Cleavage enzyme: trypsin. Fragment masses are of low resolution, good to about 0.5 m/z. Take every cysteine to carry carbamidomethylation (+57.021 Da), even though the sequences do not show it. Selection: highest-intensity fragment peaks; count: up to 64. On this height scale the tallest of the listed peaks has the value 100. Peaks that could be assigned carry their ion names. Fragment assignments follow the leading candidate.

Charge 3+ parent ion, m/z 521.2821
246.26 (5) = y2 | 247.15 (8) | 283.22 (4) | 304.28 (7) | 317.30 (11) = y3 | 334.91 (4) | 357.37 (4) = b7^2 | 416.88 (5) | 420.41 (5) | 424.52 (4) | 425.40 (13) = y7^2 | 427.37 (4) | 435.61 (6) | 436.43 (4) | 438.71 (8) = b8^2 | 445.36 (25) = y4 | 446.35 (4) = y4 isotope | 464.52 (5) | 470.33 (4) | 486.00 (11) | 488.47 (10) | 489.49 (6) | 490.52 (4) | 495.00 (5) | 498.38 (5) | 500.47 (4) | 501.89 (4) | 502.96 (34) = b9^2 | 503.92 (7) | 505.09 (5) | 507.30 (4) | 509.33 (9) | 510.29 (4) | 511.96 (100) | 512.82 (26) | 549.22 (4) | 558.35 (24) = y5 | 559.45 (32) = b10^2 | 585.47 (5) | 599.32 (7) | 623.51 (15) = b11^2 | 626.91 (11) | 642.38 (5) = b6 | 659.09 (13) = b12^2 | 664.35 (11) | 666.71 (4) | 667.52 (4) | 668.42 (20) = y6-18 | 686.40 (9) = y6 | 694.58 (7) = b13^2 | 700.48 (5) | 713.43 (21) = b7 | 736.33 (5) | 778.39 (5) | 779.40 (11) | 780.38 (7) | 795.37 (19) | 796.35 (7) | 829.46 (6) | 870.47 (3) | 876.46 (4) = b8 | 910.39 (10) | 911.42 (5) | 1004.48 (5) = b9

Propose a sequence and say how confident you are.
1. KAEAELAYQLQAAR	99%

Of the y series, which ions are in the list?
y2, y3, y4, y5, y6 and y7.